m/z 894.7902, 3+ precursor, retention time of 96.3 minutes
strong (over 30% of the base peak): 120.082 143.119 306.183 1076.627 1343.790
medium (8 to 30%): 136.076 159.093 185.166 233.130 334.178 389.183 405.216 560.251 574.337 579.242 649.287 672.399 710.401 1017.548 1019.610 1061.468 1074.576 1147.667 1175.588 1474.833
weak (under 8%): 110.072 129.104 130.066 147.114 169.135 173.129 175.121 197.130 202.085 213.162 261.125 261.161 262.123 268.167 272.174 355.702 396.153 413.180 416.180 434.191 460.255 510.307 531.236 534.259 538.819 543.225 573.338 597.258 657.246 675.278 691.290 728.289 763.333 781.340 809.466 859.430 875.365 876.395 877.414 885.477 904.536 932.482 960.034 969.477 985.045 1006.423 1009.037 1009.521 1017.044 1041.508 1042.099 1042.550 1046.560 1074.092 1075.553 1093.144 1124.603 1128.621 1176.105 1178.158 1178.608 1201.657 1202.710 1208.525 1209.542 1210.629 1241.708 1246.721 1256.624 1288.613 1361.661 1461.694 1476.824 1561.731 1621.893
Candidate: (+57.02)-IYAEDPSNNFMPVAGPLVHLSTPR
Est. probability: 85%
Also possible: none
Theoretical neutral mass: 2681.3272 Da | Matched intensity: 68% | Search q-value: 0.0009 | Source protein: Methylcrotonoyl-CoA carboxylase subunit alpha, mitochondrial (MCCC1, Q96RQ3) | Position in protein: 386-409 | Protein's organism: Homo sapiens | Precursor neutral mass: 2681.349 Da | Residues whose order the peaks leave open: P6-N9, P16-L17, S21-T22
Fragment matches: 110.072 is imm(H), 120.082 is imm(F), 136.076 is imm(Y), 143.119 is a1, 169.135 is internal-PV-CO, 175.121 is y1, 185.166 is internal-LV-CO, 197.130 is internal-PV, 202.085 is internal-SN, 213.162 is internal-LV, 262.123 is internal-NF, 268.167 is internal-PVA, 272.174 is y2, 306.183 is a2, 334.178 is b2, 355.702 is y6^2+, 405.216 is b3, 413.180 is internal-PSNN, 460.255 is y4, 510.307 is y9^2+, 534.259 is b4, 538.819 is y10^2+, 560.251 is internal-PSNNF, 573.338 is y5, 574.337 is y11^2+, 649.287 is b5, 672.399 is y13^2+, 691.290 is internal-PSNNFM, 710.401 is y6, 809.466 is y7, 904.536 is y8-H2O, 1009.037 is y19-NH3^2+, 1017.548 is y19^2+, 1019.610 is y9, 1061.468 is b9, 1076.627 is y10, 1147.667 is y11, 1208.525 is b10, 1246.721 is y12, 1256.624 is y23^2+, 1343.790 is y13, 1474.833 is y14, 1621.893 is y15

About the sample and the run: Material from Homo sapiens was analysed. Conditions of this sample: material: RNA pull-down eluate; treatment: bait: biotinylated sense HILPS RNA. Proteins were subjected to digestion with trypsin. Acquired on Q Exactive with HCD.